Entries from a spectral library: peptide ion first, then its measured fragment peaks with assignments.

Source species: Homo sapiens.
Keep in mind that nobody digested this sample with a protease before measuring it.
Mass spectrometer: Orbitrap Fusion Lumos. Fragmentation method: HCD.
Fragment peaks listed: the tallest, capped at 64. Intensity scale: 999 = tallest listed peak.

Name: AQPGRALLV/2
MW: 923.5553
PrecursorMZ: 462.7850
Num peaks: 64
110.071 14
118.086 28 y1
120.081 54
127.087 23 internal PG-CO
129.102 58
132.066 17
132.102 24
136.076 34
149.045 29
155.082 28 internal PG
157.097 23
166.050 61
167.055 22
172.108 21 a2
173.117 14
178.221 16
183.076 152 b2-NH3
185.092 17
185.165 18
200.103 173 b2
201.124 16
202.107 20
213.124 13
223.064 16
226.118 11 internal QP
231.170 25 y2
262.128 30
269.161 19 a3
290.700 71
294.156 13
304.698 27
311.182 12 internal PGR
319.074 36
341.018 97
356.741 66
359.028 420
363.237 146 y7²⁺
386.723 16
389.154 30
389.631 26
391.245 44
417.149 12
418.262 11
429.088 190
444.222 75
445.120 19
449.907 12
478.278 13
495.303 48 internal PGRAL
580.394 17
608.389 94 internal PGRALL
626.398 30
628.414 26 y6
660.845 14
666.408 13 a7
682.353 14
684.430 30
694.400 28 b7
708.441 15 y7-NH3
725.467 999 y7
743.433 16
793.388 13
807.482 16 b8
836.501 18 y8-NH3
Reliability: 0.99

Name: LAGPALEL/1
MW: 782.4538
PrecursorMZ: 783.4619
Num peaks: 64
127.087 79
129.102 211
155.081 139
169.097 238
185.165 195
186.124 108
213.160 182
226.119 762 internal AGP
243.134 321 y2-H2O
243.146 106
244.129 107
253.191 69
269.161 192
282.181 402 internal PAL
294.181 142
297.156 521 internal AGPA
311.208 537 a4
328.187 81
337.150 90
337.223 73
339.203 558 b4
341.145 73
355.161 104
359.155 90
365.218 543
374.228 112 y3
382.245 760 a5
392.229 141 b5-H2O
410.240 999 b5
411.223 310 internal PALE
440.249 194
443.213 180
450.234 143
452.285 83
454.231 131
456.280 76
458.226 75
468.245 336
472.240 176
478.302 328
494.261 91
495.329 523 a6
505.314 121 b6-H2O
511.288 130
521.271 110
523.324 413 b6
539.282 354
542.319 385 y5
553.298 101
567.315 95
571.309 322
581.330 112 y6-H2O
585.325 87
599.340 302 y6
607.346 106
624.372 146 a7
634.354 90 b7-H2O
652.367 258 b7
656.397 119
666.382 459
670.376 140 y7
684.393 521
698.362 71
765.449 124 precursor-H2O
Reliability: 0.95
Lower-ranked matches: LAPQILE | 0.05

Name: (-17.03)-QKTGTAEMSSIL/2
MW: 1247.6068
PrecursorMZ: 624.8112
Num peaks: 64
120.081 153
129.102 171
132.102 743 y1
133.086 60
136.076 121
139.050 90
155.118 99
157.061 79
173.128 366 internal SI-CO
181.097 57
187.107 68
201.123 110 internal SI
215.139 91
240.134 151 b2
245.095 50
245.186 270 y2
270.144 69
280.165 51
288.101 51
341.181 55 b3
344.164 65
350.169 100 b7²⁺
450.201 90 b9-H2O²⁺
459.205 77 b9²⁺
481.239 95 b5-H2O
493.714 81 b10-H2O²⁺
499.252 60 b5
527.256 83
552.278 78 b6-H2O
568.274 53
570.289 121 b6
573.233 67
591.245 110
592.326 158
615.322 52
635.388 66
678.275 64
681.319 174 b7-H2O
699.330 890 b7
754.376 53
768.346 129
786.358 52
795.432 123
812.358 182 b8-H2O
830.371 526 b8
838.360 82
847.469 116
855.383 53
873.396 69
881.370 74
899.393 290 b9-H2O
904.489 346
917.404 231 b9
950.395 77
966.503 50
968.412 479
976.444 76 a10
986.423 999 b10-H2O
1003.556 63
1004.437 573 b10
1081.499 120
1089.527 107 a11
1099.509 187 b11-H2O
1117.518 171 b11
Reliability: 0.99

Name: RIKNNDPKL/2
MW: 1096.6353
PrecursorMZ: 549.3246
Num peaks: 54
112.051 12
127.087 31
129.102 125
150.573 24
152.057 22
155.081 32
221.084 10
226.155 248 internal PK
239.095 12
244.166 25
260.197 59 y2
313.690 11 b5²⁺
357.250 422 y3
371.204 23 b6²⁺
419.730 17 b7²⁺
471.285 15
471.784 18
475.267 18 b8-NH3²⁺
483.779 159 b8²⁺
492.292 26
492.791 92
505.249 11
518.295 32
519.813 18
520.307 15
528.326 51
528.822 62
531.315 15
531.815 15
532.311 17
532.805 12
540.324 35 precursor-H2O²⁺
540.823 172
541.318 174
593.801 27
626.372 17 b5
659.308 11
663.829 27
669.416 15
681.324 12
695.829 28
696.328 44
707.357 14
708.338 12
713.365 12
713.866 18
723.391 22 b6-H2O
724.375 96 b6-NH3
741.401 999 b6
745.364 11
745.863 20
838.454 20 b7
881.568 10
941.551 11
Reliability: 0.99